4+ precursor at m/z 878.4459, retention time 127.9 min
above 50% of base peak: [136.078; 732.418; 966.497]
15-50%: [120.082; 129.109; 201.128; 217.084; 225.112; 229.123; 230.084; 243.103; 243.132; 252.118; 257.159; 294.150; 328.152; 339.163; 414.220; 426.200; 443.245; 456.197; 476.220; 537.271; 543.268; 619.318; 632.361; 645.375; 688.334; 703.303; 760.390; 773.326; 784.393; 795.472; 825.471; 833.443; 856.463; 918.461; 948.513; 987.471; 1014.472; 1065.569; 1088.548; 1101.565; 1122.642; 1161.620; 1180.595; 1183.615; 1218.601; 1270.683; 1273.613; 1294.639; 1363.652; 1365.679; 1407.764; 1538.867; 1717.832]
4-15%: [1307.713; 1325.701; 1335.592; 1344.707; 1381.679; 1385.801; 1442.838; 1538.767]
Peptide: SFRDILFSVDNSVSEYIGGVIFFHETLYQK - 90%
Chemical formula: C164H240N38O48 | Precursor error: +1.1 ppm | Share of listed intensity explained: 30% | Bonds covered: 12 of 29 | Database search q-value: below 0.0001 | Measured neutral mass: 3509.754 Da | Residues the ladder does not order: S1-I5, F7-S8, V13-S14, E15-V20, I21-F23, E25-T26, L27-K30
Annotation: 136.078 immonium Y, 966.497 b8, 732.418 b6, 619.318 b5, 918.461 y7, 1065.569 b9, 120.082 immonium F, 1363.652 b12-H2O, 784.393 b14++, 257.159 y2-H2O, 987.471 b26+++, 1180.595 b10, 1294.639 b11, 1365.679 b24++, 1325.701 y10, 1381.679 b12

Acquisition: Derived from Cyprinus carpio. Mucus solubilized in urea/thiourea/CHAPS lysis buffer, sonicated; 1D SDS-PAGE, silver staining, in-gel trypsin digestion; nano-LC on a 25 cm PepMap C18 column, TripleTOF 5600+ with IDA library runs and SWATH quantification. Conditions of this sample: material: skin mucus; treatment: Ichthyophthirius multifiliis exposure by cohabitation; time: 1 day post-exposure; group: exposed 1 day. Cleavage enzyme: trypsin. Instrument used: TripleTOF 5600.